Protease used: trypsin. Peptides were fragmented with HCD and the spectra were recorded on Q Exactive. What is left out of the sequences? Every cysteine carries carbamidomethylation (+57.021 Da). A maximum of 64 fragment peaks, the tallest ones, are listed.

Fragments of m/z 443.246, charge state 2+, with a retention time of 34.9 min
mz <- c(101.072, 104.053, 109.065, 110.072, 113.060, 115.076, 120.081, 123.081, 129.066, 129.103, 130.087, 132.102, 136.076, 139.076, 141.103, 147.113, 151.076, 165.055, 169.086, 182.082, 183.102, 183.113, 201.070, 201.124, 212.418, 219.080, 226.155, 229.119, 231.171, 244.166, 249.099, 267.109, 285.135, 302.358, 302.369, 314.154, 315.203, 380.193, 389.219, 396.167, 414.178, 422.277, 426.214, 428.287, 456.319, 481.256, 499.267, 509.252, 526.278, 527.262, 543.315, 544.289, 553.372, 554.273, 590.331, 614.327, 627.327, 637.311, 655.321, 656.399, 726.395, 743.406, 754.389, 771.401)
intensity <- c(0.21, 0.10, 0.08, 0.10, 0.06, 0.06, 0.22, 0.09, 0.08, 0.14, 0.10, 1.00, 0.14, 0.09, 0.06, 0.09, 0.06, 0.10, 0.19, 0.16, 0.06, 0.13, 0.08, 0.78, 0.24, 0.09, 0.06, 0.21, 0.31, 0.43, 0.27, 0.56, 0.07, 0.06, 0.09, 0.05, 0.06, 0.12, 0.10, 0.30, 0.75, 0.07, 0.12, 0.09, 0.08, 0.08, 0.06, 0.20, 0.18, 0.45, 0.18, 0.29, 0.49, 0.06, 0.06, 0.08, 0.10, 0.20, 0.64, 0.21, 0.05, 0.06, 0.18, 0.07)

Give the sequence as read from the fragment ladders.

The precursor sits at m/z 443.246 with charge 2+, so the neutral mass is 884.477 Da.

We read the b series from the N-terminus, starting from a proton (1.007):
b2 267.109: +266.102 = maybe E + H; order not shown
b3 414.178: +147.069 = F
b4 527.262: +113.084 = L/I
b5 655.321: +128.059 = Q
b6 754.389: +99.068 = V
MH+ less water exceeds the last b ion by 113.09, corresponding to L/I

These singly charged ions give only part of the sequence: [266.102]FLQVL. Mass does not tell L from I, so L stands for either.

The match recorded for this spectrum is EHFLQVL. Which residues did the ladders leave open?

Gap 266.102 -> EH (266.102)
Its calculated mass is 884.476 Da, and the precursor gives 884.477.

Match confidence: secure
Interpreted peaks: 132.10 (y1+), 231.17 (y2+), 267.11 (b2+), 414.18 (b3+), 527.26 (b4+), 655.32 (b5+), 754.39 (b6+), 249.10 (b2-H2O+), 396.17 (b3-H2O+), 509.25 (b4-H2O+), 637.31 (b5-H2O+), 499.27 (a4+), 627.33 (a5+), 726.40 (a6+), 285.14 (internal-HF), 389.22 (internal-FLQ), 526.28 (internal-HFLQ), 101.07 (immonium Q), 110.07 (immonium H), 120.08 (immonium F)